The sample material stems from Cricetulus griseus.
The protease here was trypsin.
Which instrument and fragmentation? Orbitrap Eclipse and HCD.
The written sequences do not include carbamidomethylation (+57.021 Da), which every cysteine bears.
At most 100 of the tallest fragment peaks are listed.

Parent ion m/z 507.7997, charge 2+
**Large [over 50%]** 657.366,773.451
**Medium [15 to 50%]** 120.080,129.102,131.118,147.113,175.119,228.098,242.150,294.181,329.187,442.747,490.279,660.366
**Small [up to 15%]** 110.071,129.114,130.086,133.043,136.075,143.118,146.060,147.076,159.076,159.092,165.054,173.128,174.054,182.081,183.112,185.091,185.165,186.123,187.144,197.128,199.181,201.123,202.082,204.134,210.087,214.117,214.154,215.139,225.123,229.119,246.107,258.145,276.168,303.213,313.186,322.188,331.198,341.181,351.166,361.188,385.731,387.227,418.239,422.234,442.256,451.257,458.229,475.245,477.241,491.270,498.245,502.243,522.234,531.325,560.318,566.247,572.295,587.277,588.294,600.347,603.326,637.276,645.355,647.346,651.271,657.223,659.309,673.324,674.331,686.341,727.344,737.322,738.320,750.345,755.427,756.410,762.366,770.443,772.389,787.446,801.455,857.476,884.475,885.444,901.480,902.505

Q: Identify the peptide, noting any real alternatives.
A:
* LQLEIDRK | confident, 99%

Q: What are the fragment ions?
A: 147.113 -> y1; 303.213 -> y2; 418.239 -> y3; 531.325 -> y4; 660.366 -> y5; 773.451 -> y6; 387.227 -> y6(2+); 451.257 -> y7(2+); 242.150 -> b2; 129.102 -> y1-H2O; 130.086 -> y1-NH3; 884.475 -> y7-NH3; 442.256 -> y7-H2O(2+); 442.747 -> y7-NH3(2+); 225.123 -> b2-NH3; 214.154 -> a2; 129.114 -> Imm-R

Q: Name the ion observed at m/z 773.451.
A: m/z 773.451 is y6: the last 6 residues (LEIDRK), charge 1+.

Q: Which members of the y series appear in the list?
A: y1, y2, y3, y4, y5, y6 and y7.